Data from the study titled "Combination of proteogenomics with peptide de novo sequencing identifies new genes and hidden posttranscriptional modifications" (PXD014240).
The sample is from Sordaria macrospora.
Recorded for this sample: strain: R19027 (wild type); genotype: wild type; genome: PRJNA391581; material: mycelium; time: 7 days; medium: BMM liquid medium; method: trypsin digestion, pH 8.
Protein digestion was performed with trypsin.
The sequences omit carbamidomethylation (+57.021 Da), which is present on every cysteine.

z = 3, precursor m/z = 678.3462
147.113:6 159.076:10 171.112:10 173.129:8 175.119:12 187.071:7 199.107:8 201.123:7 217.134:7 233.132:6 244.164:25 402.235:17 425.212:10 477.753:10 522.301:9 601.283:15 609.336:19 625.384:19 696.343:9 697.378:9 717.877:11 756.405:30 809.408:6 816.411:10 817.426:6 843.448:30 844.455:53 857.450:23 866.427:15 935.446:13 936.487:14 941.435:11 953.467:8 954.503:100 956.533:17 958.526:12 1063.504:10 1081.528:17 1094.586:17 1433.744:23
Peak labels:
175.119	y1
601.283	b5
843.448	y6
956.533	y7
Leading candidate: KEEVDPNQHIFFFNLR
How sure: good
Next best: none
Modified residues: none
Theoretical neutral mass: 2032.0167 Da
Error: +0.1 ppm
Explained intensity: 11%
Bond coverage: 4 of 15
Species: Sordaria macrospora
Precursor neutral mass: 2032.017 Da
Probably co-isolated: SLSHPSSLGSQPTFSSLFR, charge 3, m/z 679.01; its peaks: b2 201.123, b4 425.212, y4 522.301, y5 609.336, y6 756.405, y7 857.450, b10 953.467, y8 954.503, b11 1081.528